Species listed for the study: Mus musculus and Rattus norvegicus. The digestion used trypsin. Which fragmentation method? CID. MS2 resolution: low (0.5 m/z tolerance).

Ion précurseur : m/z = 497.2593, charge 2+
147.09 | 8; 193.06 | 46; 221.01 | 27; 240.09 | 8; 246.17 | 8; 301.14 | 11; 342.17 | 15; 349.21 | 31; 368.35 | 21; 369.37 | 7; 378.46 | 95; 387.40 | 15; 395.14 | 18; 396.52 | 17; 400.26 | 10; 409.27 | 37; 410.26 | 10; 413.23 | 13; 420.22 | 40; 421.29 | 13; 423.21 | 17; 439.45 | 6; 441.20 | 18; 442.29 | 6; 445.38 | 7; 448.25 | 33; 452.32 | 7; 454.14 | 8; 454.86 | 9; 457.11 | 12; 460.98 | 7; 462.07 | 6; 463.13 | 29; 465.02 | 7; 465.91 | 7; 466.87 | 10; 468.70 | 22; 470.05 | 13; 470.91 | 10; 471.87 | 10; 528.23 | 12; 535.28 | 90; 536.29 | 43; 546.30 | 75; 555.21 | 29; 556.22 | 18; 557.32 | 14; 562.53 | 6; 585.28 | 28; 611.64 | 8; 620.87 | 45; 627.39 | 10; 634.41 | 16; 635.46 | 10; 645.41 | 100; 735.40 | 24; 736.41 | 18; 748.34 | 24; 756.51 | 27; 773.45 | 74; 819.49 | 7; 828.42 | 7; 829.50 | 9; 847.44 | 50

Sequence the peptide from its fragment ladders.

Precursor (2+) at m/z 497.2593: neutral mass 992.504 Da.

y fragments, read from the C-terminus, starting with one water and one proton (19.018):
y1 147.09: +128.07 = K/Q
y2 246.17: +99.08 = V
y3 409.27: +163.10 = Y
y4 546.30: +137.03 = H
y5 645.41: +99.11 = V
y6 773.45: +128.04 = K/Q
Step from the final y ion to the whole peptide (MH+): 220.06 = a gap, perhaps G + Y

b ladder (N-terminus first), start = proton (1.007):
b2 221.01: +220.00 = a gap, perhaps G + Y
b3 349.21: +128.20 = K/Q
b4 448.25: +99.04 = V
b5 585.28: +137.03 = H
b6 748.34: +163.06 = Y
b7 847.44: +99.10 = V
The whole peptide (MH+ - H2O) lies 128.06 above the last b ion, matching K/Q

Result: [220.00](K/Q)VHYV(K/Q), incomplete where a mass is shown.

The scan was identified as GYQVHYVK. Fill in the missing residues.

The gap of 220.00 is GY, calculated 220.085.
The whole peptide comes to 992.508 Da, against 992.504 measured.

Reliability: firm, 99%
Peak assignments: y1 = 147.09, a2 = 193.06, b2 = 221.01, y2 = 246.17, b3 = 349.21, y6²⁺ = 387.40, y3 = 409.27, y3+i = 410.26, b4 = 448.25, y4 = 546.30, b5 = 585.28, y5 = 645.41, b6 = 748.34, y6 = 773.45, a7 = 819.49, b7-H2O = 829.50, b7 = 847.44